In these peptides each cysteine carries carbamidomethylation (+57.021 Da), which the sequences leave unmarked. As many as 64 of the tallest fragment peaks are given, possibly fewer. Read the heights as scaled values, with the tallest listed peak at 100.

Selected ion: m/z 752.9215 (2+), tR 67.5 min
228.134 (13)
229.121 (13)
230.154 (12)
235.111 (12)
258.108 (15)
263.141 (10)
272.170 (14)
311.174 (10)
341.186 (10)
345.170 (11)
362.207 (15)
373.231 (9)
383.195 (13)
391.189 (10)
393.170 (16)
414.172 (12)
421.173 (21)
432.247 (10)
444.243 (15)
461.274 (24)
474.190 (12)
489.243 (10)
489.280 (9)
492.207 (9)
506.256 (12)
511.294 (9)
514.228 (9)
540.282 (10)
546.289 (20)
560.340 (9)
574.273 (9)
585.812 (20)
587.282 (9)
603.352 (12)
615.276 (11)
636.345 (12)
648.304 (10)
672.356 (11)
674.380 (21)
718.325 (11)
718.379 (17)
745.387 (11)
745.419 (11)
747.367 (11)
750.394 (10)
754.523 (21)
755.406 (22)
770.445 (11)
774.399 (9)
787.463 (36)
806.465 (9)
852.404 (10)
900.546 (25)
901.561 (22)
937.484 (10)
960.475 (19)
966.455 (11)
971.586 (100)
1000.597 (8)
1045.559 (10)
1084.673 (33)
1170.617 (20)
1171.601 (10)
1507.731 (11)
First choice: DAAYLALLNVVNTK
Chance of being right: 99%
Precursor error: -0.8 ppm | Matched intensity: 39% | Cleavages seen: 9 of 13 | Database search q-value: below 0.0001 | Residues whose order the peaks leave open: D1-A3, N12-K14
Assignments: y3+ = 362.207; y4+ = 461.274; y5+ = 560.340; y6+ = 674.380; y7+ = 787.463; y8+ = 900.546; y9+ = 971.586; y10+ = 1084.673; b3+ = 258.108; b4+ = 421.173; b7+ = 718.379; y2-H2O+ = 230.154; y3-NH3+ = 345.170; y4-NH3+ = 444.243; y7-NH3+ = 770.445; b6-H2O+ = 587.282

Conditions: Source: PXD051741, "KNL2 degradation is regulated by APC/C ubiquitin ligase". Derived from Arabidopsis thaliana. Proteins were cut into peptides with trypsin. Instrument for these spectra: maXis.